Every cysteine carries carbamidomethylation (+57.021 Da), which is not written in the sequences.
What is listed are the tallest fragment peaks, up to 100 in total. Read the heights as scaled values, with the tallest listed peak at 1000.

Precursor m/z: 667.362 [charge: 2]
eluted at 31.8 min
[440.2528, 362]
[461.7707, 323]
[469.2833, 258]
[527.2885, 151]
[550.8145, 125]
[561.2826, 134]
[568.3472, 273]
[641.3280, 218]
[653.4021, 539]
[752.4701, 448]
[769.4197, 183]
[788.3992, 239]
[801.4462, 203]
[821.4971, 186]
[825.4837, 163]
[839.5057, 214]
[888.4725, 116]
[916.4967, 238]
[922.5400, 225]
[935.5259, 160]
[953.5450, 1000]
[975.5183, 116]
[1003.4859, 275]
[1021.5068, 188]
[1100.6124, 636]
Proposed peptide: ALKPSGVVSNFTN - 99%
Modified residues: none
Calculated monoisotopic mass: 1332.7038 Da
Intensity explained: 61%
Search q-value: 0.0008
What each peak is: 1021.5068 y10 | 653.4021 b7 | 752.4701 b8 | 839.5057 b9 | 953.5450 b10 | 1100.6124 b11 | 550.8145 b11^2 | 1003.4859 y10-H2O | 821.4971 b9-H2O | 935.5259 b10-H2O | 440.2528 int. PSGVV | 527.2885 int. PSGVVS

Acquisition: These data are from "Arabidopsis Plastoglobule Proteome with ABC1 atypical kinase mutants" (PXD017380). The sample under study is from Arabidopsis thaliana. Experimental condition: strain: Col-0; time: 2.5 weeks growth; medium: soil, 16 hour photoperiod. Proteolytic enzyme: trypsin. Spectrometer: Q Exactive.